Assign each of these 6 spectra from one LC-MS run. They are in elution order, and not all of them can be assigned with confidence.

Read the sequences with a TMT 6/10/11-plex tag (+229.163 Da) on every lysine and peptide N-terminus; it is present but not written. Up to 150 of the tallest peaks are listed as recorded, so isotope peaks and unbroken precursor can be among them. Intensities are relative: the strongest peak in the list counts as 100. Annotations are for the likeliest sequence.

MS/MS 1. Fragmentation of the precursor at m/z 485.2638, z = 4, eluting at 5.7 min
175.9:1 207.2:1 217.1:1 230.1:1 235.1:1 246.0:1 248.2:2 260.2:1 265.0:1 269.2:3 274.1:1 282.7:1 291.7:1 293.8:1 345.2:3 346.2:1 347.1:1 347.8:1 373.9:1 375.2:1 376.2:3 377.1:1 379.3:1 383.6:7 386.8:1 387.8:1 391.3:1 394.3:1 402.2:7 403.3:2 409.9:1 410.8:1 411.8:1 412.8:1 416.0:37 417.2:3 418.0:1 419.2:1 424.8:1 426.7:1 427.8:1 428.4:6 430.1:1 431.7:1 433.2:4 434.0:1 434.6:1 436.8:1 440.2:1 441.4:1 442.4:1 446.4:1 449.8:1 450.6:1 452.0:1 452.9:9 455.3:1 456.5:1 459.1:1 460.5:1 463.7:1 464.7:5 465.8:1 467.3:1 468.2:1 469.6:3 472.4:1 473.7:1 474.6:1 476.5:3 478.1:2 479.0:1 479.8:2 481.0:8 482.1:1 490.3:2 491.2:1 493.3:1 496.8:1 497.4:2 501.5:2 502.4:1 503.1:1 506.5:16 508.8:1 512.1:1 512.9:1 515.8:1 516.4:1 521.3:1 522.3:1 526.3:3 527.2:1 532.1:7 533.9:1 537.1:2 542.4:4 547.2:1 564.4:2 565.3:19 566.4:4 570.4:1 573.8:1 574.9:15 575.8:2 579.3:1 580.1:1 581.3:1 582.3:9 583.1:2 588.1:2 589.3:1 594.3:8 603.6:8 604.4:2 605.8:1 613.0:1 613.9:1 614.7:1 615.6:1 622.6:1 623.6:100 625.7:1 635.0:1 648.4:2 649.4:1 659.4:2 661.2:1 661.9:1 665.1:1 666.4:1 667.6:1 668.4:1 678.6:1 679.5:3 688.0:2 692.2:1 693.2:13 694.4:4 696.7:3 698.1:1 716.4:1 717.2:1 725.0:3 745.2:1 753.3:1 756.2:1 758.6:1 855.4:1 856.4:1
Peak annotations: nothing assigned
Peptide call: unassigned

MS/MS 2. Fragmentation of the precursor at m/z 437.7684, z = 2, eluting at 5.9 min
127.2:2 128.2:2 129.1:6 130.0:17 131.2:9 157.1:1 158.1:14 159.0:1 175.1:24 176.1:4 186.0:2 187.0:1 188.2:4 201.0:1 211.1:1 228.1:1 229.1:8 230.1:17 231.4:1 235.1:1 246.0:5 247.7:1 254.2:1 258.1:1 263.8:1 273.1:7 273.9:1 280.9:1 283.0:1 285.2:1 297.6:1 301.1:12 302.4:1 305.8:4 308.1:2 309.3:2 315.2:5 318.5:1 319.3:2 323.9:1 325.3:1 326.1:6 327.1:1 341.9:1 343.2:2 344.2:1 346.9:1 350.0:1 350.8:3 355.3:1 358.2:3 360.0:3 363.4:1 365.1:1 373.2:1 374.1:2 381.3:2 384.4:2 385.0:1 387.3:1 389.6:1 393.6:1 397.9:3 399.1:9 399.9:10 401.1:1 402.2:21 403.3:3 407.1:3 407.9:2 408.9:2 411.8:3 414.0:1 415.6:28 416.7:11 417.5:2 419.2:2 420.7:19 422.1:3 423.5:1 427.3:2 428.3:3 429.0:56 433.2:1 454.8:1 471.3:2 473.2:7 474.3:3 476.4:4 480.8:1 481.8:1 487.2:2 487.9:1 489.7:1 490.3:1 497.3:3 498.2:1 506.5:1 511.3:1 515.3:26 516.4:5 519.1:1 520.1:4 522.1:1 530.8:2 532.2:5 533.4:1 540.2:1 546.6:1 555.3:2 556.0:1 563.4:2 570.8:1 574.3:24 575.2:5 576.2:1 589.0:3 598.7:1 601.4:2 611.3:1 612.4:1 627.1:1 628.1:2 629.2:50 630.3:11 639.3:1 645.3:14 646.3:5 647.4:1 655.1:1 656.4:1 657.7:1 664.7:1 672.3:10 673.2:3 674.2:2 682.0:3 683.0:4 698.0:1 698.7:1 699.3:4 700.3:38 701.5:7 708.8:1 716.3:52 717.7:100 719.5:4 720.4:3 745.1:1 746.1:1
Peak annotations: y(1) +R = 175.1, y(6) = 574.3, b(1) +A = 301.1, b(2) +G = 358.2, b(5) +ASL = 629.2, b(6) +A = 700.3, y(1)-17 = 158.1, y(2)-17 = 229.1, a(1) = 273.1, a(6) = 672.3, y(6)+i = 575.2, b(5)+i = 630.3
Peptide call: AGASLAR
Assignment confidence: low
Alternatives: none in contention

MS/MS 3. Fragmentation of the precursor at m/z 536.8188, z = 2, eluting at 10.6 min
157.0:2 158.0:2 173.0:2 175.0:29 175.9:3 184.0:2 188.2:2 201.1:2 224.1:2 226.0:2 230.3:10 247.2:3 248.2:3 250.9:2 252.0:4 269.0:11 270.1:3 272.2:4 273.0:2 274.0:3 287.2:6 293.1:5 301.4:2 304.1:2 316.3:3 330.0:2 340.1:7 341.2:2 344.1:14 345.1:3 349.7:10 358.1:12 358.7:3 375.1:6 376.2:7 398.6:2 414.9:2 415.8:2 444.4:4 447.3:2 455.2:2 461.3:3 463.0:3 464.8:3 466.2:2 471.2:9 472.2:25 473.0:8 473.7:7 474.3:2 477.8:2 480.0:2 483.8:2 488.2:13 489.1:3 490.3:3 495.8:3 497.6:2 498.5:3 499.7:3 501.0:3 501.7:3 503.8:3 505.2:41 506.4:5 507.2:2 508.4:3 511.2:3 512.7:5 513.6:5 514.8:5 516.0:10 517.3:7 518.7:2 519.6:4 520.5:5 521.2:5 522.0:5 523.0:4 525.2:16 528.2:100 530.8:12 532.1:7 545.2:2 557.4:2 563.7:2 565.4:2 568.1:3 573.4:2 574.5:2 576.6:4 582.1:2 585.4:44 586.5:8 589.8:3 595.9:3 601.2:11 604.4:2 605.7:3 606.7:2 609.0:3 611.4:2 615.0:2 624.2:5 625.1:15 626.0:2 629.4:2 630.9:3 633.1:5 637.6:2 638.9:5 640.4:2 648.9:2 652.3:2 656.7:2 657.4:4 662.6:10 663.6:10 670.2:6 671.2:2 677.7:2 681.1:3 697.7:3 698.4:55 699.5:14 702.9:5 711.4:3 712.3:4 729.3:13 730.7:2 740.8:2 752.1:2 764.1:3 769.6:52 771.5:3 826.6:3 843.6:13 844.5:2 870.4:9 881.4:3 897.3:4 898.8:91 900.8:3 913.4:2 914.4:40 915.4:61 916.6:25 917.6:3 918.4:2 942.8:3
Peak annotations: y(1) +R = 175.0, y(3) +AE = 375.1, y(4) +L = 488.2, y(5) +L = 601.2, y(6) +Q = 729.3, b(1) +N = 344.1, b(2) +Q = 472.2, b(3) +L = 585.4, b(4) +L = 698.4, b(5) +A = 769.6, y(1)-17 = 158.0, y(3)-17 = 358.1, y(4)-17 = 471.2, y(6)-18 = 711.4, b(2)-17 = 455.2, b(6)-17 = 881.4, a(3) = 557.4, b(2)+i = 473.0, y(4)+i = 489.1, b(3)+i = 586.5, b(4)+i = 699.5
Peptide call: NQLLAER
Assignment confidence: high
Alternatives: none in contention

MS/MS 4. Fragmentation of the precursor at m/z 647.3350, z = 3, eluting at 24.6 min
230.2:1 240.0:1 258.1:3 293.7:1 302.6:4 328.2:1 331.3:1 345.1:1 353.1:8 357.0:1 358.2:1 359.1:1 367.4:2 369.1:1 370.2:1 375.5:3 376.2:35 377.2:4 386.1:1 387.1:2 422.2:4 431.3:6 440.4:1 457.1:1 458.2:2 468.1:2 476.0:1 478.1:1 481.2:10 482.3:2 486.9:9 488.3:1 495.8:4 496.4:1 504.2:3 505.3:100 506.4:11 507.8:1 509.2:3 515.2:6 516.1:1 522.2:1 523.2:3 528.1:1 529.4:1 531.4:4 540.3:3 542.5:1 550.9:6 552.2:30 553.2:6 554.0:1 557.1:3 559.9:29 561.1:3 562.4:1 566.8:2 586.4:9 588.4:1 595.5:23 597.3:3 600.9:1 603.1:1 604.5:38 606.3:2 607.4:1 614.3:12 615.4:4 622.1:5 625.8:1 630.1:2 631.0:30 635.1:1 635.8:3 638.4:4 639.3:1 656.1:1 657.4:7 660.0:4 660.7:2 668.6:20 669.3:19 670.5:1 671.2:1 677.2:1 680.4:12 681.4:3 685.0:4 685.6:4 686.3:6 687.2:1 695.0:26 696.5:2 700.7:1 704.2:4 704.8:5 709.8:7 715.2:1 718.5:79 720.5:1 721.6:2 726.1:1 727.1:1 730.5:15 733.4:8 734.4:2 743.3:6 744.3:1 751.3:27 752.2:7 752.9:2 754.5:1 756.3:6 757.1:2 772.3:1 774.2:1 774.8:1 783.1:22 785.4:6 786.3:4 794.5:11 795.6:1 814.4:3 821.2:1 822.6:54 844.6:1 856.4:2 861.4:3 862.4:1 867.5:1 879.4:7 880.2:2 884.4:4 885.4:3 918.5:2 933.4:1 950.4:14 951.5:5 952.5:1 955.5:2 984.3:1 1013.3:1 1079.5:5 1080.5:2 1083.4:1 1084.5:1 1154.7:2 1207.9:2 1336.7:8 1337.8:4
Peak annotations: nothing assigned
Peptide call: none found

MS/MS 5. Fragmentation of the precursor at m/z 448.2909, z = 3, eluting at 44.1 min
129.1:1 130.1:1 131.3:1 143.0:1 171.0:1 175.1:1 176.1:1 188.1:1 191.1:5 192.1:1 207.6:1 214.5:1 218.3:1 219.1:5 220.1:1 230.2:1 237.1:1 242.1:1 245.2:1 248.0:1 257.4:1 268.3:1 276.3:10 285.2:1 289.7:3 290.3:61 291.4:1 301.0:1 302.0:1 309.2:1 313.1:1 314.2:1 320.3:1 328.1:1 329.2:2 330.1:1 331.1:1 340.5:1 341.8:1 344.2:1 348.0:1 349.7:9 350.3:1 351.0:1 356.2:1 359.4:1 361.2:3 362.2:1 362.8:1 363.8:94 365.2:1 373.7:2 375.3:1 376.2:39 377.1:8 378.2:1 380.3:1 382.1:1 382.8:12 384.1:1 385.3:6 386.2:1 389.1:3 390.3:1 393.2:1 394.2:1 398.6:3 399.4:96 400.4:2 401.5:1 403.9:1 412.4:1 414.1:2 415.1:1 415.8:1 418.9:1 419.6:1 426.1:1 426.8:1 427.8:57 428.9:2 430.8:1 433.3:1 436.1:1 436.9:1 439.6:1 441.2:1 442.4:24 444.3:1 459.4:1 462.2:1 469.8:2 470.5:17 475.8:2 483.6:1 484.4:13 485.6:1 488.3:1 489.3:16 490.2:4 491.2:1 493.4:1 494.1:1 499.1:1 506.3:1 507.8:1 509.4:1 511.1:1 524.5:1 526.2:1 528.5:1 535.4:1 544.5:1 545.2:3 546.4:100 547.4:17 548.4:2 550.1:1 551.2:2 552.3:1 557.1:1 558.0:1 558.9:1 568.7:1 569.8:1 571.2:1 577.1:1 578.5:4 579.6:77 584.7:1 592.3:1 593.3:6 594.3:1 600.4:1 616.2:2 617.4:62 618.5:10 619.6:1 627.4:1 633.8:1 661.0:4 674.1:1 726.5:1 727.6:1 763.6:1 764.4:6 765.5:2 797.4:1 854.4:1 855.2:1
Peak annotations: y(1) +K = 376.2, y(2) +L = 489.3, y(3) +G = 546.4, y(4) +A = 617.4, y(6)^3 +IH = 290.3, b(4)^2 = 363.8, b(5)^2 +A = 399.4, b(6)^2 +G = 427.8, b(7)^2 +L = 484.4, parent-18^3 = 442.4, y(1)+i = 377.1, y(2)+i = 490.2, y(3)+i = 547.4, y(4)+i = 618.5
Peptide call: VFIHAGLK
Assignment confidence: high
Alternatives: none in contention

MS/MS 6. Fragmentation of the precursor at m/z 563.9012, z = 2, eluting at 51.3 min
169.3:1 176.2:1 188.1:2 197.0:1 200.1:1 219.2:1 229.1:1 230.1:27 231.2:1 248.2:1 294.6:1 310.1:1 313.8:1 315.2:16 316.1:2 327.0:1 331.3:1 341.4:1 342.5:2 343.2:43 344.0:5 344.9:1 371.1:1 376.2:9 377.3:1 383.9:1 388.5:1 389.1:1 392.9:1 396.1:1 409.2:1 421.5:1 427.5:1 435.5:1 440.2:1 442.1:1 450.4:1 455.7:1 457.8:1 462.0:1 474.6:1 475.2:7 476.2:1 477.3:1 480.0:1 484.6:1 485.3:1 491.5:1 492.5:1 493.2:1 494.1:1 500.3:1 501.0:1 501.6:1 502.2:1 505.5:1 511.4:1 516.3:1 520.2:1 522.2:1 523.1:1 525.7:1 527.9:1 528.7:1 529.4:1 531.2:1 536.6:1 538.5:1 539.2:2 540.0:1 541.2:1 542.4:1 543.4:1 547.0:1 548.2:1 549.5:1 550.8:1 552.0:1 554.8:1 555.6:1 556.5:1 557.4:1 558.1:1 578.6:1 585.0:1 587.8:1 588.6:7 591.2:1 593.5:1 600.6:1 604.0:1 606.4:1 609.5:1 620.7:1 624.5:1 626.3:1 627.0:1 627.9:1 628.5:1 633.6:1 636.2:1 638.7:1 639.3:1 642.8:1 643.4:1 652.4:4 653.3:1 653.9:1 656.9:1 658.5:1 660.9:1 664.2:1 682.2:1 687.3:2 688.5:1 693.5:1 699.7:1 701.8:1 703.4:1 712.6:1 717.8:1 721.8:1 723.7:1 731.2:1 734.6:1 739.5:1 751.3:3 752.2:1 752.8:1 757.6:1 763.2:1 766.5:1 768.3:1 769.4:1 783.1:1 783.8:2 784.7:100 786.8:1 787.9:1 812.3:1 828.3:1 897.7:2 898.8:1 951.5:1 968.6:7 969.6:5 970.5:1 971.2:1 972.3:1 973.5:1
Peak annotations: nothing assigned
Peptide call: unknown

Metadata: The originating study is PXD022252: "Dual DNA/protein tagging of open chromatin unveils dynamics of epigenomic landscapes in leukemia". Source organism: Homo sapiens. The study introduces iDAPT, a combined transposase/peroxidase method that tags DNA and proteins at accessible chromatin, and uses iDAPT-MS to identify proteins bound to open chromatin. It was applied to human leukemia cell lines, including granulocytic differentiation of acute promyelocytic leukemia cells. Conditions are multiplexed by TMT labelling within each run. Recorded for this sample: material: nuclear lysate; extract: streptavidin enrichment of biotin-tagged chromatin proteins. Digest: trypsin. Instrument used: LTQ Orbitrap. Fragmentation used: CID. Expect fragment mass errors of up to 0.5 m/z.